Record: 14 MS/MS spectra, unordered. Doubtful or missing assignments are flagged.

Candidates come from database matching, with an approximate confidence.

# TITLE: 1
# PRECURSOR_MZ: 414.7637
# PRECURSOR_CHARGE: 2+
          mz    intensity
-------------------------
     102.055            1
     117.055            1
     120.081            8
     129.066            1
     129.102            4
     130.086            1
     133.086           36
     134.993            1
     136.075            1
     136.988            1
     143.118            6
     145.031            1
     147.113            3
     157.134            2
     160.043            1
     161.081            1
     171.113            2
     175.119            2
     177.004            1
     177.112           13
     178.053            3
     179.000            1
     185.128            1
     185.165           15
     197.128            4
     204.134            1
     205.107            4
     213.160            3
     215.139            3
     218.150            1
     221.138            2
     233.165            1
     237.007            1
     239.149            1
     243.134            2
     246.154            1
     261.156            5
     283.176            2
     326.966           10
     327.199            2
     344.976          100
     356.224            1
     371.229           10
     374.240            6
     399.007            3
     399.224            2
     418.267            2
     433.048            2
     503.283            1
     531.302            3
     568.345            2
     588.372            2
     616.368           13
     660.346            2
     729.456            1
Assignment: IVLELGGK
Chance of being right: 0.90
Competing matches: IVELINK, 0.05
Another sequence also explains some of the peaks.
Intensity explained: 18%
Cleavages seen: 6 of 7
Observed mass: 827.513 Da
Annotated peaks (first sequence):
102.06: immonium E
129.10: y(1)-18
130.09: y(1)-17
147.11: y(1)
185.17: a(2)
204.13: y(2)
213.16: b(2)
261.16: y(3)
374.24: y(4)
503.28: y(5)
616.37: y(6)

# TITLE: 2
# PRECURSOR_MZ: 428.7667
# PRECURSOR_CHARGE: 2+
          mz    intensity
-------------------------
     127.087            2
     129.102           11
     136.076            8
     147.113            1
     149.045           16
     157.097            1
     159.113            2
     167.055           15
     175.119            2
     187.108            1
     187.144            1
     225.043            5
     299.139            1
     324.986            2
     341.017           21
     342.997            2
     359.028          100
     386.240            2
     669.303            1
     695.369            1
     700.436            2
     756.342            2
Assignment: GVSVKPAAK
Chance of being right: 0.65
Observed mass: 855.519 Da
Annotated peaks:
129.10: a(2)
147.11: y(1)
157.10: b(2)
386.24: y(4)
700.44: y(7)

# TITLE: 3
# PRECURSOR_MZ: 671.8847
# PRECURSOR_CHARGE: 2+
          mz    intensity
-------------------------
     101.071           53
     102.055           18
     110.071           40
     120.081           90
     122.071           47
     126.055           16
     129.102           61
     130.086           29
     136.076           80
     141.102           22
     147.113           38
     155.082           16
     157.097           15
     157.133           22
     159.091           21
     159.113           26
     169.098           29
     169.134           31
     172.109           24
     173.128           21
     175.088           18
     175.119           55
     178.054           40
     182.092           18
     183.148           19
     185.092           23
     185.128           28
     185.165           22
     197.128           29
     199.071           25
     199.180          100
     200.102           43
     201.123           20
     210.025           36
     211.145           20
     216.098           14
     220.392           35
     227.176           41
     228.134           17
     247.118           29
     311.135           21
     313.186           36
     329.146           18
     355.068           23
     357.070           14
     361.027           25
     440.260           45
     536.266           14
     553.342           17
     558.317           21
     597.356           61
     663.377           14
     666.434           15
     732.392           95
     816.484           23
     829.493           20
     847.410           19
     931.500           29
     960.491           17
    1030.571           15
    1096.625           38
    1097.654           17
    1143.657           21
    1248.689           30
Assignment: QALVDSEK(+27.99)LLAK
Chance of being right: 0.40
Observed mass: 1341.755 Da
Annotated peaks:
101.07: a(1)
102.06: immonium E
129.10: y(1)-18
130.09: y(1)-17
147.11: y(1)
172.11: a(2)
182.09: b(2)-18
200.10: b(2)
201.12: y(2)-17
313.19: b(3)
663.38: precursor-17^2
816.48: y(7)
931.50: y(8)
1030.57: y(9)
1143.66: y(10)

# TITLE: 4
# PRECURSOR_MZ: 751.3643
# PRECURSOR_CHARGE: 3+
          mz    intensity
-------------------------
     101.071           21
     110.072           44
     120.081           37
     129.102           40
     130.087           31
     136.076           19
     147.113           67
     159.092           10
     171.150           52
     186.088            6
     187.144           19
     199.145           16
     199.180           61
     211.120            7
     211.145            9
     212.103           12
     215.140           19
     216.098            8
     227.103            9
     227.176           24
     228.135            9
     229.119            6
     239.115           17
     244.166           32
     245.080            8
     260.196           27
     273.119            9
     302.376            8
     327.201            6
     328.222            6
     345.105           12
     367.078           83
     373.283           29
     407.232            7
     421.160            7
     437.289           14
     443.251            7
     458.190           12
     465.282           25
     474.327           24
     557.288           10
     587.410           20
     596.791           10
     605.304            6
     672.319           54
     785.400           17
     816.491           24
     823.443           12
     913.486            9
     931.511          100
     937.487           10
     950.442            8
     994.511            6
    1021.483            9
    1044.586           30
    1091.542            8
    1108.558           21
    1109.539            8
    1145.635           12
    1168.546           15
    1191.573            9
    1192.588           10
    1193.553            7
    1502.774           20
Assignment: VVQSGQGADELFAGYHWYPK
Chance of being right: 0.90
Intensity explained: 33%
Cleavages seen: 8 of 19
Observed mass: 2251.071 Da
Annotated peaks:
101.07: immonium Q
110.07: immonium H
120.08: immonium F
129.10: y(1)-18
130.09: y(1)-17
136.08: immonium Y
147.11: y(1)
159.09: immonium W
171.15: a(2)
199.15: b(2)
244.17: y(2)
273.12: internal QSG
327.20: b(3)
407.23: y(3)
950.44: y(7)
1021.48: y(8)
1168.55: y(9)

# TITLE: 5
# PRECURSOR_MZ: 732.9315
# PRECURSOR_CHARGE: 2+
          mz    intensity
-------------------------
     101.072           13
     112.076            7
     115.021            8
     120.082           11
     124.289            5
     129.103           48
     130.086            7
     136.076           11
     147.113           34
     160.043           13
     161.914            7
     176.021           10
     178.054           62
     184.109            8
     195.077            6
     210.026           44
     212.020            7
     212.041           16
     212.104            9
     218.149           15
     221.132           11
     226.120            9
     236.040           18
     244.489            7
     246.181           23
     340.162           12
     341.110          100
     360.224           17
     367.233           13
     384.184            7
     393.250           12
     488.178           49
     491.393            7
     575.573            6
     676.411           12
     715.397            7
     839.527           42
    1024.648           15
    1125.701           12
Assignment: NPQTGKPIK(+27.99)IAAAK
Chance of being right: 0.85
Intensity explained: 35%
Cleavages seen: 7 of 13
Observed mass: 1463.848 Da
Annotated peaks:
101.07: immonium Q
129.10: y(1)-18
130.09: y(1)-17
147.11: y(1)
184.11: a(2)
195.08: b(2)-17
212.10: b(2)
218.15: y(2)
340.16: b(3)
360.22: y(4)
367.23: internal PIK(+27.99)
839.53: y(8)
1024.65: y(10)
1125.70: y(11)

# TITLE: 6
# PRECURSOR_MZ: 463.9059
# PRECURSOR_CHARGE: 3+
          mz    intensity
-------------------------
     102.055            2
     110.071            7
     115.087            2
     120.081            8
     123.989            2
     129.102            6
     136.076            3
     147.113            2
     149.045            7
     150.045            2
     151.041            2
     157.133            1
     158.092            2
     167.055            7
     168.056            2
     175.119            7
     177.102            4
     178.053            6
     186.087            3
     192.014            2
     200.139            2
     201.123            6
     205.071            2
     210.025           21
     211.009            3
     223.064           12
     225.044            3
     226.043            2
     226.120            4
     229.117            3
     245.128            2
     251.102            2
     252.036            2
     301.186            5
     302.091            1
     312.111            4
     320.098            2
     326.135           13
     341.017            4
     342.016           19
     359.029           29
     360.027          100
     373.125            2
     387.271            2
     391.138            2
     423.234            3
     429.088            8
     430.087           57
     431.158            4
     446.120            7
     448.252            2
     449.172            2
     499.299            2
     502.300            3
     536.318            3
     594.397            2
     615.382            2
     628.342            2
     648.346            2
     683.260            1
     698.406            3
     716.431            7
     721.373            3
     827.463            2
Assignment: HC(+71.04)HPQTLDVLR
Chance of being right: 0.40
Observed mass: 1388.696 Da
Annotated peaks:
110.07: immonium H
158.09: y(1)-17
175.12: y(1)
312.11: b(2)
387.27: y(3)
431.16: b(3)-18
449.17: b(3)
502.30: y(4)
615.38: y(5)
716.43: y(6)
827.46: y(7)-17

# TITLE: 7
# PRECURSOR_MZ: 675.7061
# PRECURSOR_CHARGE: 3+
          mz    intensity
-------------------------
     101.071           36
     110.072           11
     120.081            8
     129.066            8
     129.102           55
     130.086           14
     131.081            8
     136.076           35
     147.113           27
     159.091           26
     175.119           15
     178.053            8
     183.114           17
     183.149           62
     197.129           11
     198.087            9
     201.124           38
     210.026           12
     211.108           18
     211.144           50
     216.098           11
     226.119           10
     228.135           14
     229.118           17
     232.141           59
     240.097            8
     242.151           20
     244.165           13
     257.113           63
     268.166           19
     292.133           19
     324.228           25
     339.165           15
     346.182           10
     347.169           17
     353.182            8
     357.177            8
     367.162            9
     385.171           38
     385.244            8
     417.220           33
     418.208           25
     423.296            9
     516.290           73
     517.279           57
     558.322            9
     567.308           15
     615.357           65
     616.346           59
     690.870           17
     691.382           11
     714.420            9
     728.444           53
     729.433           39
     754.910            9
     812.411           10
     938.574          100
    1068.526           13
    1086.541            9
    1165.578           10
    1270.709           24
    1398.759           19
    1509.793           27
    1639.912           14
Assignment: EVDKIAQSGGTPLLVVAN(+0.98)GR
Chance of being right: 0.65
Competing matches: EVDKIAQSGGTPLLVVANGR with an M+1 precursor, 0.15
Deamidation and a 13C precursor both add about 1 Da.
Observed mass: 2024.096 Da
Annotated peaks (first sequence):
101.07: immonium Q
175.12: y(1)
198.09: internal GGT-18
201.12: a(2)
211.11: b(2)-18
216.10: internal GGT
229.12: b(2)
232.14: y(2)
324.23: internal PLL
347.17: y(3)
418.21: y(4)
423.30: internal PLLV
517.28: y(5)
567.31: b(5)-18
616.35: y(6)
729.43: y(7)
754.91: b(15)^2
1068.53: b(11)-18
1086.54: b(11)
1165.58: b(12)-18

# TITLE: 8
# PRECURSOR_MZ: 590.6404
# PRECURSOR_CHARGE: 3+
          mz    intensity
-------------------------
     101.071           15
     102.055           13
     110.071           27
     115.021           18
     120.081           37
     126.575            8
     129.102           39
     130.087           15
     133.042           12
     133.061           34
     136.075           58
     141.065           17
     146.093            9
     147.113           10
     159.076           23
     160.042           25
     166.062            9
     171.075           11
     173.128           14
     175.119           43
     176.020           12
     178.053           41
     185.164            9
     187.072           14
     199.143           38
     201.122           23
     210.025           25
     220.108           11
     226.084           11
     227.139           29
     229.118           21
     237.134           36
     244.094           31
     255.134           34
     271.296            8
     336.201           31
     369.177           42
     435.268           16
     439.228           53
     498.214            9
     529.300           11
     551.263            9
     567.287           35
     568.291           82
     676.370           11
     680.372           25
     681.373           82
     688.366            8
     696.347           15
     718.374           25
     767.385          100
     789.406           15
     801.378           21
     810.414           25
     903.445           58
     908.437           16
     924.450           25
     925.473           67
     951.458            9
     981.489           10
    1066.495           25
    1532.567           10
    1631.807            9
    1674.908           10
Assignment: VHVVTC(+57.02)AVNASQNIEK with an M+1 precursor
Chance of being right: 0.99
Intensity explained: 26%
Cleavages seen: 9 of 15
Observed mass: 1768.899 Da (M+1 peak)
Annotated peaks:
101.07: immonium Q
102.06: immonium E
110.07: immonium H
129.10: y(1)-18
130.09: y(1)-17
133.04: immonium C(cam)
147.11: y(1)
237.13: b(2)
336.20: b(3)
435.27: b(4)
696.35: b(6)
718.37: y(6)
767.39: b(7)
789.41: y(7)
903.45: y(8)

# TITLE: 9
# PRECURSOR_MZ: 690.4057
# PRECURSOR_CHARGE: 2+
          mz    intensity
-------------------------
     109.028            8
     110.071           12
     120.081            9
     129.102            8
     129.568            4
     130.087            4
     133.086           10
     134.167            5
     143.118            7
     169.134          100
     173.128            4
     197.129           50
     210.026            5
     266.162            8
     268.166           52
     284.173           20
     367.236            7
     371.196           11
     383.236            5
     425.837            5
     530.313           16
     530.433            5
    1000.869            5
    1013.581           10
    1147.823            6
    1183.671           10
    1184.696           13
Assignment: PVAVDALAIFVHK
Chance of being right: 0.99
Intensity explained: 81%
Cleavages seen: 6 of 12
Observed mass: 1378.797 Da
Annotated peaks:
110.07: immonium H
120.08: immonium F
129.10: y(1)-18
130.09: y(1)-17
169.13: a(2)
197.13: b(2)
266.16: y(2)-18
268.17: b(3)
284.17: y(2)
367.24: b(4)
371.20: internal DALA
383.24: y(3)
530.31: y(4)
1013.58: y(9)
1183.67: y(11)

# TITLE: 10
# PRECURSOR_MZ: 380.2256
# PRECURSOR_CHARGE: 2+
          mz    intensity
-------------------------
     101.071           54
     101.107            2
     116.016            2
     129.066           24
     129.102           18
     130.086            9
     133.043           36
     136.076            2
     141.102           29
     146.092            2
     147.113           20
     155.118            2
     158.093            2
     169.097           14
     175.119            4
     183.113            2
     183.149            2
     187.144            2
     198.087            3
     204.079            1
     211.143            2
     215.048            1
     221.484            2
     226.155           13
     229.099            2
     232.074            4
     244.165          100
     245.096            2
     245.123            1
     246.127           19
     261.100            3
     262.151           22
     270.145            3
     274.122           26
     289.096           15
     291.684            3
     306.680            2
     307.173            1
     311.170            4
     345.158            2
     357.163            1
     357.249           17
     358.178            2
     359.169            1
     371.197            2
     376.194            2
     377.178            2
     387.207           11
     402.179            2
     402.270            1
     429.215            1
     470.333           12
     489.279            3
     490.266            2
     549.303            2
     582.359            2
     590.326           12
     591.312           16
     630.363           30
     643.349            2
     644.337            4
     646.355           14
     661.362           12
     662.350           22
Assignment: LPM(+15.99)LAAK
Chance of being right: 0.60
Observed mass: 758.437 Da
Annotated peaks:
101.11: immonium K
129.10: y(1)-18
130.09: y(1)-17
147.11: y(1)
183.15: a(2)
211.14: b(2)
358.18: b(3)
402.27: y(4)
549.30: y(5)
582.36: y(6)-64
646.36: y(6)

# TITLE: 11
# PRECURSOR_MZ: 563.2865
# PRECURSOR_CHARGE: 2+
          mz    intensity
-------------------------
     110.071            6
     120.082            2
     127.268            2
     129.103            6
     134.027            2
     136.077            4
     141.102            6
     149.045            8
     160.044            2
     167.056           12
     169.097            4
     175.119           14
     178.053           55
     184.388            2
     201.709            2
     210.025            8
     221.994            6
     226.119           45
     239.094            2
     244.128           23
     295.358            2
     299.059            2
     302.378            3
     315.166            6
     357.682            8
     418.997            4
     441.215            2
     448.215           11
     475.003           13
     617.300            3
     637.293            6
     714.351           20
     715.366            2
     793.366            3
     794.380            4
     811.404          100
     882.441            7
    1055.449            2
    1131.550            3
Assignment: GSVAPPANAADR
Chance of being right: 0.90
Intensity explained: 58%
Cleavages seen: 5 of 11
Observed mass: 1124.558 Da
Annotated peaks:
141.10: internal AP-28
169.10: internal AP
175.12: y(1)
226.12: b(3)-18
244.13: b(3)
315.17: b(4)
357.68: y(7)^2
617.30: y(6)
714.35: y(7)
794.38: y(8)-17
811.40: y(8)
882.44: y(9)

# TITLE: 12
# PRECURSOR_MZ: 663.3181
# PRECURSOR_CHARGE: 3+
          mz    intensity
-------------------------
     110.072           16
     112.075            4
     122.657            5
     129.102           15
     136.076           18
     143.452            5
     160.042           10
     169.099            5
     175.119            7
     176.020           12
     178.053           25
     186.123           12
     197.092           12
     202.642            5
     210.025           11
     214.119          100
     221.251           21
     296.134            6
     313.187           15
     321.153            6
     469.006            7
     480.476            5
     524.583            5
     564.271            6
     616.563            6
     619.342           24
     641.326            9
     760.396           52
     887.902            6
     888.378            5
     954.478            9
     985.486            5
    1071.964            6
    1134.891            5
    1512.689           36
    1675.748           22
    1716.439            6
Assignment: VNVYGGAC(+71.04)AQGHPVGSTGSR
Chance of being right: 0.35
Observed mass: 1986.932 Da
Annotated peaks:
110.07: immonium H
136.08: immonium Y
175.12: y(1)
186.12: a(2)
197.09: b(2)-17
214.12: b(2)
313.19: b(3)
564.27: y(6)
760.40: y(8)
887.90: y(18)^2
954.48: y(10)
1512.69: y(16)
1675.75: y(17)

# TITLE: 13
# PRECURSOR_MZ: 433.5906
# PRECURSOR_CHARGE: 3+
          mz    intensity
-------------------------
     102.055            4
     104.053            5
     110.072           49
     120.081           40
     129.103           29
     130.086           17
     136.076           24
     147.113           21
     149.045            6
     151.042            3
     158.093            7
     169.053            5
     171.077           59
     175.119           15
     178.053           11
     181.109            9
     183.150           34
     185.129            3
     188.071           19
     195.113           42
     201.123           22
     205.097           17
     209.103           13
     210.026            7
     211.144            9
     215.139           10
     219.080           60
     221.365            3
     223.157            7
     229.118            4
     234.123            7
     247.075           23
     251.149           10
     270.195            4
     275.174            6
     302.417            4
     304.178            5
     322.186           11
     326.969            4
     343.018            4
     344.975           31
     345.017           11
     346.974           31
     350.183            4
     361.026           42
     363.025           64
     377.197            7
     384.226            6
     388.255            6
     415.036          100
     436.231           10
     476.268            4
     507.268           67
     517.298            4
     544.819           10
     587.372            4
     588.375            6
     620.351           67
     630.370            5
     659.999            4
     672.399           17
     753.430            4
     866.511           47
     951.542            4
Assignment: PLHALHLELGAK
Chance of being right: 0.80
Observed mass: 1297.750 Da
Annotated peaks:
102.06: immonium E
110.07: immonium H
129.10: y(1)-18
130.09: y(1)-17
147.11: y(1)
183.15: a(2)
201.12: y(2)-17
211.14: b(2)
275.17: y(3)
384.23: y(7)^2
388.26: y(4)
517.30: y(5)
544.82: y(10)^2
630.37: y(6)

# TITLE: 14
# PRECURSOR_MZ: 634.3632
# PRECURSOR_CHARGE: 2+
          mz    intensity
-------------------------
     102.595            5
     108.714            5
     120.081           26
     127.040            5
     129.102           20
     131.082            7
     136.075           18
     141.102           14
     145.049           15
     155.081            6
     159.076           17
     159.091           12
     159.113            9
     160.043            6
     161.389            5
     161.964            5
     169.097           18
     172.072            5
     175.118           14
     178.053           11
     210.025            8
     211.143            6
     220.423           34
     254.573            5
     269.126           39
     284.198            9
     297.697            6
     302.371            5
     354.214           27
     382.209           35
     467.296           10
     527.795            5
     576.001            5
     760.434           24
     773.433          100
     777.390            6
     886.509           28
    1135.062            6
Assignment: PGNILPMLSVAR
Chance of being right: 0.85
Intensity explained: 43%
Cleavages seen: 5 of 11
Observed mass: 1266.712 Da
Annotated peaks:
155.08: b(2)
175.12: y(1)
269.13: b(3)
354.21: a(4)
382.21: b(4)
773.43: y(7)
886.51: y(8)

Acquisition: The enzyme used for digestion was trypsin. Note that the instrument was Orbitrap Fusion. Where isotope peaks gave a fragment's charge, it was converted to its singly charged m/z.